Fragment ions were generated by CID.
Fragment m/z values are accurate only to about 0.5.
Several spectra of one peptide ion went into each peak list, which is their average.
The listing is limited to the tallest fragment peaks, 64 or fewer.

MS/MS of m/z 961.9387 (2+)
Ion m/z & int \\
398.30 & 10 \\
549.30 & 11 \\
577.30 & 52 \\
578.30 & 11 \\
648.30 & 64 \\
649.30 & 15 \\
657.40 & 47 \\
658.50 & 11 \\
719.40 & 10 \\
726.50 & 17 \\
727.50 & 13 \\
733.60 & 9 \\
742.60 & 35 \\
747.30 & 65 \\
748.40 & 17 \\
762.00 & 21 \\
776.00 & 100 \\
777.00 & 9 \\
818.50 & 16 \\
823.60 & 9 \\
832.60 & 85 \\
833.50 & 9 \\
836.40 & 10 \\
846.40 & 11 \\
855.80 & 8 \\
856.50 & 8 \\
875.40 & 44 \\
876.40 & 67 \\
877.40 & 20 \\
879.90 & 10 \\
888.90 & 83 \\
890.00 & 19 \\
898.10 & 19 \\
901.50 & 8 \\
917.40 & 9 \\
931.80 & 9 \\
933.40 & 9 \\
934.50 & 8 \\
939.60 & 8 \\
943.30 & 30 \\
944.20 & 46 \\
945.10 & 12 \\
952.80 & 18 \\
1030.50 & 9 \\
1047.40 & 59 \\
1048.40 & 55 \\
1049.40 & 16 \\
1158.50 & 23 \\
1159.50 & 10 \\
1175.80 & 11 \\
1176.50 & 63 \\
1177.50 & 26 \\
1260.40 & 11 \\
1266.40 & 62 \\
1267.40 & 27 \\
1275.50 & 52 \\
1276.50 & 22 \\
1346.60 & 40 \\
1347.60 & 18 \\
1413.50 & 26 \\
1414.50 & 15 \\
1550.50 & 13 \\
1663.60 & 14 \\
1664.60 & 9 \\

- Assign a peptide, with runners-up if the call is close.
    Q[-17.0265]QAEHAVEGDCDFHILK	secure, 99%

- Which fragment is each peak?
  a5	549.30
b5	577.30
b5 M+1	578.30
b6	648.30
b6 M+1	649.30
y5	657.40
y5 M+1	658.50
a7	719.40
y13^2	742.60
b7	747.30
b7 M+1	748.40
b14^2	776.00
b15^2	832.60
y7	875.40
b8	876.40
b8 M+1	877.40
b16^2	888.90
b9	933.40
precursor-H2O^2	952.80
y9-NH3 or b10-H2O	1030.50
y9	1047.40
y10-H2O	1158.50
y10	1176.50
y10 M+1	1177.50
b12	1266.40
b12 M+1	1267.40
y11	1275.50
y11 M+1	1276.50
y12	1346.60
y12 M+1	1347.60
b13	1413.50
b13 M+1	1414.50
b14	1550.50
b15	1663.60
b15 M+1	1664.60